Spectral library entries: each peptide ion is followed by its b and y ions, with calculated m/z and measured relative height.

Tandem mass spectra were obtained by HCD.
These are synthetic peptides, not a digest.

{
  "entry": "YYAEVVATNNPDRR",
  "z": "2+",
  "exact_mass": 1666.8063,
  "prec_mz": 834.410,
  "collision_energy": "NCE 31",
  "mz_array": [175.119, 327.134, 331.220, 398.171, 436.720, 472.239, 521.773, 527.214, 543.300, 571.307, 626.282, 635.829, 671.347, 725.350, 752.879, 771.386, 796.388, 872.433, 897.435, 943.470, 1011.478, 1042.539, 1141.607, 1270.650, 1337.601, 1341.687, 1493.702],
  "intensity_array": [42.99, 26.00, 100.00, 16.00, 2.00, 4.00, 3.00, 22.00, 4.00, 29.00, 16.00, 7.00, 17.00, 8.00, 8.00, 3.00, 5.00, 6.00, 2.00, 9.00, 5.00, 8.00, 3.00, 3.00, 7.00, 4.00, 8.00],
  "ion": ["y1", "b2", "y2", "b3", "y7^2", "y8^2", "y9^2", "b4", "y4", "y10^2", "b5", "y11^2", "y12^2", "b6", "y13^2", "y6", "b7", "y7", "b8", "y8", "b9", "y9", "y10", "y11", "b12", "y12", "b13"]
}

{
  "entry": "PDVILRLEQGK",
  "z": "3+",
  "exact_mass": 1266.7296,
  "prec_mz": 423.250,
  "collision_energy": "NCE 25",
  "mz_array": [147.113, 204.134, 213.087, 312.155, 332.193, 347.716, 422.256, 468.779, 478.798, 528.332, 532.809, 561.319, 574.320, 585.846, 730.421, 843.505, 956.589],
  "intensity_array": [3.00, 4.00, 16.00, 5.00, 3.00, 1.00, 7.00, 2.00, 21.00, 50.98, 2.00, 1.00, 3.00, 100.00, 1.00, 4.00, 2.00],
  "ion": ["y1", "y2", "b2", "b3", "y3", "b6^2", "y7^2", "b8^2", "y8^2", "y9^2", "b9^2", "b10^2", "y5", "y10^2", "y6", "y7", "y8"]
}

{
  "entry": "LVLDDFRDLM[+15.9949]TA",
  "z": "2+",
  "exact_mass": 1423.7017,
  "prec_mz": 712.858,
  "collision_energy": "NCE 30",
  "mz_array": [191.103, 213.160, 326.244, 338.138, 441.271, 487.751, 556.298, 617.810, 722.350, 859.467, 869.419, 974.494, 984.445, 1087.578, 1099.472, 1212.557, 1234.614, 1311.625],
  "intensity_array": [28.00, 100.00, 6.00, 5.00, 3.00, 2.00, 2.00, 1.00, 8.00, 3.00, 25.00, 10.00, 18.01, 12.00, 40.99, 87.99, 15.00, 6.00],
  "ion": ["y2", "b2", "b3", "y3", "b4", "b8^2", "b5", "b10^2", "y6", "b7", "y7", "b8", "y8", "b9", "y9", "y10", "b10", "y11"]
}

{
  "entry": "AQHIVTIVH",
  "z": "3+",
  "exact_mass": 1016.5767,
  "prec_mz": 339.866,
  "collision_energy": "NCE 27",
  "mz_array": [156.077, 255.145, 337.162, 368.229, 409.748, 450.246, 469.277, 568.345, 681.429],
  "intensity_array": [100.00, 28.00, 29.00, 9.00, 5.00, 11.00, 22.00, 7.00, 3.00],
  "ion": ["y1", "y2", "b3", "y3", "y7^2", "b4", "y4", "y5", "y6"]
}

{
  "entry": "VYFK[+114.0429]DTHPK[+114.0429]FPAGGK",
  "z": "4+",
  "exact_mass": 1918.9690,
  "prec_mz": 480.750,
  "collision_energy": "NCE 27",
  "mz_array": [147.113, 204.134, 215.126, 261.156, 263.139, 288.661, 332.193, 385.209, 410.207, 429.246, 458.256, 497.917, 504.264, 526.785, 553.286, 553.947, 576.314, 577.309, 607.641, 634.823, 672.838, 746.373, 755.892, 767.372, 818.452, 829.426, 830.418, 915.505, 1005.479],
  "intensity_array": [7.00, 5.00, 22.00, 25.00, 25.00, 2.00, 21.00, 2.00, 2.00, 50.00, 72.02, 4.00, 5.00, 4.00, 100.00, 37.01, 7.00, 20.00, 46.00, 29.00, 3.00, 8.00, 25.00, 5.00, 2.00, 7.00, 4.00, 15.00, 2.00],
  "ion": ["y1", "y2", "y5^2", "y3", "b2", "y6^2", "y4", "y10^3", "b3", "y5", "y8^2", "b10^3", "y12^3", "y9^2", "y13^3", "b12^3", "y6", "y10^2", "y14^3", "y11^2", "b9^2", "b10^2", "y12^2", "b5", "y7", "y13^2", "b12^2", "y8", "b7"]
}

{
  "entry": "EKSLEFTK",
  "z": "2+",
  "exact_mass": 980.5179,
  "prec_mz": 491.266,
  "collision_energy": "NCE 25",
  "mz_array": [147.113, 248.160, 258.145, 345.177, 395.229, 426.745, 458.261, 524.271, 587.304, 637.356, 724.388, 734.372, 835.420],
  "intensity_array": [13.00, 11.00, 5.00, 3.00, 21.00, 23.00, 1.00, 20.00, 1.00, 14.00, 100.00, 2.00, 3.00],
  "ion": ["y1", "y2", "b2", "b3", "y3", "y7^2", "b4", "y4", "b5", "y5", "y6", "b6", "b7"]
}

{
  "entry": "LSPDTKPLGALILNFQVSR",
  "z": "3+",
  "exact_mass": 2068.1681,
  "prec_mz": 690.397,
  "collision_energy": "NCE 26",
  "mz_array": [175.119, 201.123, 262.151, 318.677, 361.219, 375.698, 432.240, 488.782, 489.278, 490.774, 514.251, 545.324, 547.316, 603.858, 636.346, 714.422, 717.422, 750.389, 828.993, 863.473, 886.507, 935.033, 976.557, 978.549, 980.541, 1089.641, 1093.625, 1206.709, 1427.837],
  "intensity_array": [6.90, 36.79, 13.79, 2.30, 13.79, 2.30, 19.54, 6.90, 26.44, 8.04, 3.45, 1.15, 27.59, 12.65, 36.79, 2.30, 2.30, 100.00, 9.20, 85.06, 5.75, 73.58, 24.13, 13.79, 13.79, 2.30, 34.47, 10.35, 2.30],
  "ion": ["y1", "b2", "y2", "y5^2", "y3", "y6^2", "y7^2", "y8^2", "y4", "b10^2", "b5", "y9^2", "b11^2", "b12^2", "y5", "y13^2", "b14^2", "y6", "y15^2", "y7", "y16^2", "y17^2", "y8", "y18^2", "b10", "y9", "b11", "b12", "y13"]
}

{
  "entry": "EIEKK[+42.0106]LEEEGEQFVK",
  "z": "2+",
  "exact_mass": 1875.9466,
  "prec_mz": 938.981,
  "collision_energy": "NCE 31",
  "mz_array": [147.113, 243.134, 246.181, 372.177, 393.250, 500.271, 521.308, 650.351, 670.377, 707.372, 753.396, 783.461, 817.917, 836.415, 912.504, 965.457, 1094.500, 1207.584, 1356.653, 1377.690, 1484.712, 1505.785],
  "intensity_array": [18.99, 25.00, 23.00, 15.00, 25.00, 3.00, 18.99, 4.00, 37.99, 35.01, 41.99, 20.00, 18.99, 22.00, 5.00, 37.01, 68.02, 100.00, 7.00, 58.01, 10.00, 12.00],
  "ion": ["y1", "b2", "y2", "b3", "y3", "b4", "y4", "y5", "b5", "y6", "y12^2", "b6", "y13^2", "y7", "b7", "y8", "y9", "y10", "b11", "y11", "b12", "y12"]
}

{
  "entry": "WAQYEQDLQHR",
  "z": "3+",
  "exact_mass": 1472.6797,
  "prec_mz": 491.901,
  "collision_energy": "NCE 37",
  "mz_array": [156.593, 175.119, 220.622, 258.124, 277.164, 312.178, 334.677, 386.182, 398.707, 440.236, 463.228, 544.760, 549.246, 553.320, 668.347, 678.288, 796.406, 925.449, 1088.512],
  "intensity_array": [5.00, 96.00, 2.00, 22.00, 10.00, 85.99, 5.00, 13.00, 5.00, 91.02, 6.00, 8.00, 3.00, 100.00, 77.00, 4.00, 56.01, 46.00, 38.99],
  "ion": ["y2^2", "y1", "y3^2", "b2", "y4^2", "y2", "y5^2", "b3", "y6^2", "y3", "y7^2", "y8^2", "b4", "y4", "y5", "b5", "y6", "y7", "y8"]
}

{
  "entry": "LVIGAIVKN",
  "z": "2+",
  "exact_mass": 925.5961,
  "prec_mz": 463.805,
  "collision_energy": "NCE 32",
  "mz_array": [133.061, 213.160, 261.156, 360.224, 454.302, 473.308, 601.367, 714.451, 813.519],
  "intensity_array": [25.00, 100.00, 75.00, 31.01, 32.01, 8.00, 64.99, 89.99, 15.00],
  "ion": ["y1", "b2", "y2", "y3", "b5", "y4", "y6", "y7", "y8"]
}